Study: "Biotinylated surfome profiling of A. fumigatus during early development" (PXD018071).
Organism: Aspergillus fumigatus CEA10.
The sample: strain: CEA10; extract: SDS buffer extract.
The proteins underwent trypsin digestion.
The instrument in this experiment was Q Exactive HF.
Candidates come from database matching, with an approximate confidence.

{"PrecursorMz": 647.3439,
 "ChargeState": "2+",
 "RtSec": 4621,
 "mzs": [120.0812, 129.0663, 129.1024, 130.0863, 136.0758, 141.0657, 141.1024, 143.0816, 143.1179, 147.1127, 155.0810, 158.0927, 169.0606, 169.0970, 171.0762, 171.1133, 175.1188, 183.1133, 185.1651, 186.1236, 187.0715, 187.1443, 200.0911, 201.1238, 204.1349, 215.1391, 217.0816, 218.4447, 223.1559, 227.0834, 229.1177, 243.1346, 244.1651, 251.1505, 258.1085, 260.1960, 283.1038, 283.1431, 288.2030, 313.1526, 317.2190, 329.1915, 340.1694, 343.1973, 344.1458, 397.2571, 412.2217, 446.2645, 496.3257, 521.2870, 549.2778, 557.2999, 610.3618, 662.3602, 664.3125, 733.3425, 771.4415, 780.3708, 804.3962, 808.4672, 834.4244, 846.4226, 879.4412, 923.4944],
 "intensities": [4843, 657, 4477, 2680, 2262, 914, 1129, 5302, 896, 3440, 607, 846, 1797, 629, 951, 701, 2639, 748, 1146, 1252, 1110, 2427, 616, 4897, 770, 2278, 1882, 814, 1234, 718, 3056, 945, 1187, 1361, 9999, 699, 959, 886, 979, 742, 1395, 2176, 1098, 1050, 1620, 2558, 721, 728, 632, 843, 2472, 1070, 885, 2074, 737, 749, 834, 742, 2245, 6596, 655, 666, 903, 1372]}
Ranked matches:
1. AADLDPTNVHIK (almost certain, 99%)
Formula: C56H92N16O19
Calculated monoisotopic mass: 1292.6725 Da
Mass error: +0.6 ppm
Backbone bonds with an ion: 9 of 11
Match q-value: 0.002
Source protein: Transcriptional corepressor Cyc8 (KXV57_005783, A0A229X907)
Neutral mass: 1292.673 Da
Assignments:
- b3, 258.1085
- y7, 808.4672
- b2, 143.0816
- y1-H2O, 129.1024
- y1, 147.1127
- y1-NH3, 130.0863
- y3, 397.2571
- int. PTNVH, 549.2778
- int. PTNVHI, 662.3602
- int. DLD, 344.1458
- y8, 923.4944
- y5, 610.3618
- int. PTN, 313.1526
- int. PTNV, 412.2217
- y2, 260.1960
- y4, 496.3257